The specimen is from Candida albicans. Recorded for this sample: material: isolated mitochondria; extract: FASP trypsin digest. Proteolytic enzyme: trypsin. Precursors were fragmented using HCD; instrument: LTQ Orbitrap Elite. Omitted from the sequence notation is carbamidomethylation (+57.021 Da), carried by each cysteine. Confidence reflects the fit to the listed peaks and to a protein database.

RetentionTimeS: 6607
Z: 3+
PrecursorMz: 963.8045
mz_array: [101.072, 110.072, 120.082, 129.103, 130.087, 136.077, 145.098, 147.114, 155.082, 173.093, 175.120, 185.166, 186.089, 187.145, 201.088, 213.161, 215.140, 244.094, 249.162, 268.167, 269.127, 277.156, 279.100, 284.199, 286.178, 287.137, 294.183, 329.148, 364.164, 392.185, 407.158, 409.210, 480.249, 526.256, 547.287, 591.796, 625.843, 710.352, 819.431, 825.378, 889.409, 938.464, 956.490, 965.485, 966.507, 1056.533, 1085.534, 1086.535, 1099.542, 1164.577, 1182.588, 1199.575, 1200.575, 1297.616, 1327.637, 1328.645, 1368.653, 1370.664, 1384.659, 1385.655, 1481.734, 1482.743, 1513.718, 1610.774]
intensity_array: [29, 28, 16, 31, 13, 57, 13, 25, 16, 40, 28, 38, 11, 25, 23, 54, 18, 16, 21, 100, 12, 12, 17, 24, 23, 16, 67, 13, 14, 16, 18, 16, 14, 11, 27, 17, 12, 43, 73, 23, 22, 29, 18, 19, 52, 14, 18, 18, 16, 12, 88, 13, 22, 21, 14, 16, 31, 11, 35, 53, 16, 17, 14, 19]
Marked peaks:
mz,ion
147.114,y_1 +K
294.183,y_2 +F
409.210,y_3 +D
480.249,y_4 +A
819.431,y_7 +PEL
956.490,y_8 +H
1085.534,y_9 +E
1182.588,y_10 +P
591.796,y_10++
1297.616,y_11 +D
1368.653,y_12 +A
1481.734,y_13 +L
1610.774,y_14 +E
1099.542,y_20++
173.093,b_2 +AT
286.178,b_3 +I
129.103,y_1-H2O
130.087,y_1-NH3
277.156,y_2-NH3
392.185,y_3-NH3
1164.577,y_10-H2O
155.082,b_2-H2O
268.167,b_3-H2O
145.098,a_2
186.089,GQ internal
187.145,TI-CO internal
215.140,TI internal
244.094,DQ internal
269.127,TGQ-H2O internal
279.100,YD internal
287.137,TGQ internal
364.164,PEH internal
407.158,YDQ internal
526.256,PELAD internal
101.072,Imm-Q
110.072,Imm-H
120.082,Imm-F
136.077,Imm-Y
1086.535,y_9 M+1
1482.743,y_13 M+1
Likeliest peptide: ATIYDQSTGQTIELADPEHPELADFK [near certain, 99%]
Precursor error: +6.9 ppm; Share of listed intensity explained: 62%; Protein: Uncharacterized protein (CAALFM_C207550WA, A0A1D8PHY0); Position in protein: 39-64; Order not fixed by the main ion series: A1-T2, Y4-Q6, S7-I12, P20-L22